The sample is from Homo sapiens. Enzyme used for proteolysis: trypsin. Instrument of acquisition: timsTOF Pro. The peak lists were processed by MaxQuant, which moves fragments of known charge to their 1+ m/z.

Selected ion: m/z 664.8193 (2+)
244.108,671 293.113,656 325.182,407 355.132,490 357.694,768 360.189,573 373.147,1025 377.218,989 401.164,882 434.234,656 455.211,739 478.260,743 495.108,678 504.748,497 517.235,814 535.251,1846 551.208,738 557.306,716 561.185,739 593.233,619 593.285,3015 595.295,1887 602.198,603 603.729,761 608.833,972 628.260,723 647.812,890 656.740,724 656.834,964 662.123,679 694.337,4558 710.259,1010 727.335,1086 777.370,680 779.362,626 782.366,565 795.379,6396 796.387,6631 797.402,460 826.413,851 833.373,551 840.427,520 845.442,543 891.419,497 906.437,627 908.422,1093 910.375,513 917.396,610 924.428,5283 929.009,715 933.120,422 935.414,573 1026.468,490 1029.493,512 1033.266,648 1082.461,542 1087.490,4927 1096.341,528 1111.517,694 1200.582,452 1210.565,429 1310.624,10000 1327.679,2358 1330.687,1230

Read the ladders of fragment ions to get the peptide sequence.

The precursor, m/z 664.8193 with charge state 2+, has neutral mass 1327.624 Da.

y ladder from the C-terminus, baseline water + proton = 19.018:
y? 377.218: +358.200 = residues not identified by this step
y? 478.260: +101.042 = T
y? 593.285: +115.025 = D
y? 694.337: +101.052 = T
y? 795.379: +101.042 = T
y? 924.428: +129.049 = E
y? 1087.490: +163.062 = Y
y? 1200.582: +113.092 = L/I
Last y -> MH+ (whole peptide): 128.05 = Q

Combined: QLYETTDT[358.200 Da]. These steps give only the mass of each gap. Each L may be isoleucine.

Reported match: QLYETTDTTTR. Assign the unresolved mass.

358.200: TTR, 358.196 by calculation
Peptide mass: 1327.626 Da (calculated).

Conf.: 0.99
Peak annotations:
| m/z | ion |
|---|---|
| 377.218 | y3 |
| 478.260 | y4 |
| 593.285 | y5 |
| 694.337 | y6 |
| 795.379 | y7 |
| 924.428 | y8 |
| 1087.490 | y9 |
| 1200.582 | y10 |
| 360.189 | y3-NH3 |
| 777.370 | y7-H2O |
| 535.251 | y9-H2O 2+ |
| 517.235 | b4-NH3 |
| 833.373 | b7-H2O |
| 935.414 | b8-NH3 |